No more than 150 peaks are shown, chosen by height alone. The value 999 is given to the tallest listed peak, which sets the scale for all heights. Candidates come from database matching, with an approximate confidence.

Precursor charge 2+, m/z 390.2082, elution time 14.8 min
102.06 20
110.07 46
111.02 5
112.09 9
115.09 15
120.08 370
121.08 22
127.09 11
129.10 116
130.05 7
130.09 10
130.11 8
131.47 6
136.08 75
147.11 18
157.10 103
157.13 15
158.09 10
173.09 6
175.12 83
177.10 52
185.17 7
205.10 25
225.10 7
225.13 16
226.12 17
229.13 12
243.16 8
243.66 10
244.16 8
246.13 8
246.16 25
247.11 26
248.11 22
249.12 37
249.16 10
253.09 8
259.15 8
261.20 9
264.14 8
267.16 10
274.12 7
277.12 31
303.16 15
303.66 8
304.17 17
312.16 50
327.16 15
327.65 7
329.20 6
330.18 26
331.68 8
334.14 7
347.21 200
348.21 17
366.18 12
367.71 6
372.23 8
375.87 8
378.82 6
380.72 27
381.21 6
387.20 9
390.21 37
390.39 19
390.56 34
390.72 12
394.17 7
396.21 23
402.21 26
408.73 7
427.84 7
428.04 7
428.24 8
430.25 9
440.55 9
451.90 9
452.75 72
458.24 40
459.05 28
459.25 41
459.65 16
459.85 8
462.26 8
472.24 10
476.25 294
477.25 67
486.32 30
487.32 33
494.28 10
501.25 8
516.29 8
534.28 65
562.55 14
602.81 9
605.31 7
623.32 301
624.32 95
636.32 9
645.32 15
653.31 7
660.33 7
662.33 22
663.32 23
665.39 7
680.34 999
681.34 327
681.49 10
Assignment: VGFETAR
Conf.: very strong
PTMs: none
Formula: C34H54N10O11
Calculated mass: 778.3974 Da
Share of listed intensity explained: 75%
Protein: 3-isopropylmalate dehydrogenase (leuB, A0A4P6HS71)
Matched peaks: 102.06 immonium E, 112.09 immonium R-NH3, 120.08 immonium F, 121.08 immonium F 13C, 129.10 a2, 130.11 a2 13C, 157.10 b2, 158.09 y1-NH3, 173.09 int. TA, 175.12 y1, 177.10 int. GF-CO, 205.10 int. GF, 229.13 y2-NH3, 246.16 y2, 249.12 int. FE-CO, 277.12 int. FE, 303.16 y5-H2O^2, 303.66 y5-H2O^2 13C, 304.17 b3, 312.16 y5^2, 329.20 y3-H2O, 330.18 y3-NH3, 334.14 int. GFE, 347.21 y3, 348.21 y3 13C, 458.24 y4-H2O, 476.25 y4, 477.25 y4 13C, 623.32 y5, 624.32 y5 13C, 662.33 y6-H2O, 663.32 y6-NH3, 680.34 y6, 681.34 y6 13C

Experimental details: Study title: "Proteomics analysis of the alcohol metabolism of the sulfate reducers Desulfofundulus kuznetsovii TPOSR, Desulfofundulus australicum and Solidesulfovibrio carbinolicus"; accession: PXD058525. The digesting enzyme was trypsin. Acquisition details: instrument Orbitrap Exploris 480, fragmentation HCD.